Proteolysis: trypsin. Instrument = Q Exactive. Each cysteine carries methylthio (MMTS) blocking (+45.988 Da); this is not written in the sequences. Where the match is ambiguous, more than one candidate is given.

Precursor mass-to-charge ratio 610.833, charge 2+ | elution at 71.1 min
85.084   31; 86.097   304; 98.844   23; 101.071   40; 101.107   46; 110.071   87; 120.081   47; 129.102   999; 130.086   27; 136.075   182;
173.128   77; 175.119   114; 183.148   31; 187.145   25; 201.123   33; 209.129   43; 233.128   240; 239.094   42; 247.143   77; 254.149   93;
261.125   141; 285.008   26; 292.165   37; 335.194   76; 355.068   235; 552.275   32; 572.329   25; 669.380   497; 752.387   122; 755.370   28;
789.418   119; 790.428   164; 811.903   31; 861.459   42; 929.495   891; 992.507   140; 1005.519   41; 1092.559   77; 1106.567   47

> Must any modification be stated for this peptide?
No, none to report.

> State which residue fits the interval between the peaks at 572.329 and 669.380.
That is a gap of 97.051, so it matches proline (P) (residue mass 97.053).

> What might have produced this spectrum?
#1 KYPYPFIHR [confident, 99%]

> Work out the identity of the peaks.
imm. L/I (86.097); a1 (101.107); imm. H (110.071); imm. F (120.081); imm. Y (136.075); y1 (175.119); b2 (292.165); y5²⁺ (335.194); b4 (552.275); y4 (572.329); y5 (669.380); y7 (929.495); y8 (1092.559)

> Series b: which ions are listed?
b2 and b4.

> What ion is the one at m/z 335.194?
m/z 335.194 is due to y5²⁺, that is, the last 5 residues (PFIHR), charge 2+.

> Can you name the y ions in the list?
y1, y4, y5, y7 and y8.